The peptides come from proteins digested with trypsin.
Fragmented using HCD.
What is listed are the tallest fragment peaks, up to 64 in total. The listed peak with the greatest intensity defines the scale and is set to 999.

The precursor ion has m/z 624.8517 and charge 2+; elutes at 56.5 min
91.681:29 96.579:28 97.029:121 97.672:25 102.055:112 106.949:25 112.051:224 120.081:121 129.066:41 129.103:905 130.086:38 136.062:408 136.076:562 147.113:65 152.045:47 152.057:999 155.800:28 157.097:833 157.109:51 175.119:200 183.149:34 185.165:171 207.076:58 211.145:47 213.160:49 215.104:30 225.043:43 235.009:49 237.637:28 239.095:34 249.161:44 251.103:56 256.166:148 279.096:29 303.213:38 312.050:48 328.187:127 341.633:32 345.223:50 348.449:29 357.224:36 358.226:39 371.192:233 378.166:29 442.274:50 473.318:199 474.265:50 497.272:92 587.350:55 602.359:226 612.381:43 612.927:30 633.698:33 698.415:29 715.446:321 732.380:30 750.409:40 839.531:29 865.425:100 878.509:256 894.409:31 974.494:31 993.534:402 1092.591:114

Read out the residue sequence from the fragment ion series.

Converting the precursor at m/z 624.8517 (2+) to neutral mass gives 1247.689 Da.

We read the y series from the C-terminus, starting from water plus a proton (19.018):
y1 147.113: +128.095 = K
y2 303.213: +156.100 = R
y4 473.318: +170.105 = a gap that fits A + V, or G + L/I (order open)
y5 602.359: +129.041 = E
y6 715.446: +113.087 = L/I
y7 878.509: +163.063 = Y
y8 993.534: +115.025 = D
From the final y ion to the whole peptide (MH+): 255.16 = a gap that fits R + V (order open)

b ladder as read from the N-terminus, with a proton (1.007) as the base:
b ion 157.097: +156.090 = a gap that fits R, or G + V (order open)
b ion 256.166: +99.069 = V
b ion 371.192: +115.026 = D

That gives [156.090 Da]VDYLE[170.105 Da]RK; these steps do not settle the rest. Mass does not tell L from I, so L stands for either.

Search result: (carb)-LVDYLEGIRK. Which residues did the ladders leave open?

The gap of 156.090 is (carb)-L, calculated 156.090.
The gap of 170.105 is GI, calculated 170.106.
The peptide's calculated mass is 1247.687 Da.

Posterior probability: 0.99
Identified fragments: [(102.055, "imm(E)"), (129.103, "a(1)"), (130.086, "y(1)-NH3"), (136.076, "imm(Y)"), (147.113, "y(1)"), (157.097, "b(1)"), (215.104, "internal-VD"), (251.103, "internal-DY-CO"), (256.166, "b(2)"), (279.096, "internal-DY"), (303.213, "y(2)"), (358.226, "y(6)(2+)"), (371.192, "b(3)"), (378.166, "internal-VDY"), (473.318, "y(4)"), (497.272, "y(8)(2+)"), (602.359, "y(5)"), (698.415, "y(6)-NH3"), (715.446, "y(6)"), (878.509, "y(7)"), (993.534, "y(8)")]